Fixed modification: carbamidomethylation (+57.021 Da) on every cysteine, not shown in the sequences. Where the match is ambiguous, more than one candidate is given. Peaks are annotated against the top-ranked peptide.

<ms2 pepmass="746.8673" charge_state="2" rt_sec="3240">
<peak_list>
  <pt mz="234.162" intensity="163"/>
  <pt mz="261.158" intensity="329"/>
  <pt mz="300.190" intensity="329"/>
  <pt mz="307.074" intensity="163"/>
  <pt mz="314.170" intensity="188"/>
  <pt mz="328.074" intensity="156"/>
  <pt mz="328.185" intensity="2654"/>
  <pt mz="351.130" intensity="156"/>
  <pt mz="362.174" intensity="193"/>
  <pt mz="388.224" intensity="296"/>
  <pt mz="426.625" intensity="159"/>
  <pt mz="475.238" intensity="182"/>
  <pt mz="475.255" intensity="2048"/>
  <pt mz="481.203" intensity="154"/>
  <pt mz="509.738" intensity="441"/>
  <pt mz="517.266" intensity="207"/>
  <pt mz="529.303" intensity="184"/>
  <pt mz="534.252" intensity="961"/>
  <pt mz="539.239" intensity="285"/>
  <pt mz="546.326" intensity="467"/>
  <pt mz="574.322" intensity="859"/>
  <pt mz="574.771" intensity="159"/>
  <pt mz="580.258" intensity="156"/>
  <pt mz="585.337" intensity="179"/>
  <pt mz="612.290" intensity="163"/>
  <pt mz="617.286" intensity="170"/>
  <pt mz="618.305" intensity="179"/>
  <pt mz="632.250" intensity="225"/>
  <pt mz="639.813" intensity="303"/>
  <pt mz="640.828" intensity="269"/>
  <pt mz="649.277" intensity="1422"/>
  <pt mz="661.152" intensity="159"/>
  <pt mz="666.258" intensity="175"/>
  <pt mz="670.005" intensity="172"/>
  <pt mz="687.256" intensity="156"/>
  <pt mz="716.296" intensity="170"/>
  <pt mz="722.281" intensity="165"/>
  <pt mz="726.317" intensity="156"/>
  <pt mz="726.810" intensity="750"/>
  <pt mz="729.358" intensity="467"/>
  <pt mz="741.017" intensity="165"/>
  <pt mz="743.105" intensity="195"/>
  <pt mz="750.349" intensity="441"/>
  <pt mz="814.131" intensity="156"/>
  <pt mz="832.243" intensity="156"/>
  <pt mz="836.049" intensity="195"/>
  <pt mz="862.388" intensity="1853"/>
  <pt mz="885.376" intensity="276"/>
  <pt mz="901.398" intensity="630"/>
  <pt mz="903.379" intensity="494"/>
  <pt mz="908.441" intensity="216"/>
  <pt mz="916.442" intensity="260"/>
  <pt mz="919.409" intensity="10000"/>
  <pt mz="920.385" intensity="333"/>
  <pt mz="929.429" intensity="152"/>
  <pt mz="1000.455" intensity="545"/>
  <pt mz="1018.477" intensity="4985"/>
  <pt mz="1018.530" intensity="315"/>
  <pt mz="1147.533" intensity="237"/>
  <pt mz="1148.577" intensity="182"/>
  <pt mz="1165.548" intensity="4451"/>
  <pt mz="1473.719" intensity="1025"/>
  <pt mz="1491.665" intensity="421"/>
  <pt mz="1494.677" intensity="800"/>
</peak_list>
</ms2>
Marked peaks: 261.158 = int(IF), 300.190 = a3, 328.185 = b3, 475.255 = b4, 509.738 = y10^2, 534.252 = y5, 546.326 = a5, 574.322 = b5, 632.250 = y6-NH3, 639.813 = y12^2, 649.277 = y6, 862.388 = y8, 901.398 = y9-H2O, 919.409 = y9, 1000.455 = y10-H2O, 1018.477 = y10, 1147.533 = y11-H2O, 1165.548 = y11
Sequences that fit:
* DVIFVGNVDNDGTK: high, 99%
Modified residues: none; Elemental formula: C64H101N17O24; Theoretical neutral mass: 1491.7205 Da; Matched intensity: 73%; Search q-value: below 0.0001; Precursor neutral mass: 1491.720 Da

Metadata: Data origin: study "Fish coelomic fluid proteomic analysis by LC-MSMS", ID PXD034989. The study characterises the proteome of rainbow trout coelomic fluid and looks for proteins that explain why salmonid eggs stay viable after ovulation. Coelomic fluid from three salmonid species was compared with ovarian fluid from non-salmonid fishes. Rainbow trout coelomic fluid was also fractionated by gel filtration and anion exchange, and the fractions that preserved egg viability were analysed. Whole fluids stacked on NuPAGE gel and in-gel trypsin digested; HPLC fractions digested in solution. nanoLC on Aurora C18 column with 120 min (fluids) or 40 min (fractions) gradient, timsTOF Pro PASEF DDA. Peptides were generated by digestion with trypsin. MS instrument: timsTOF Pro.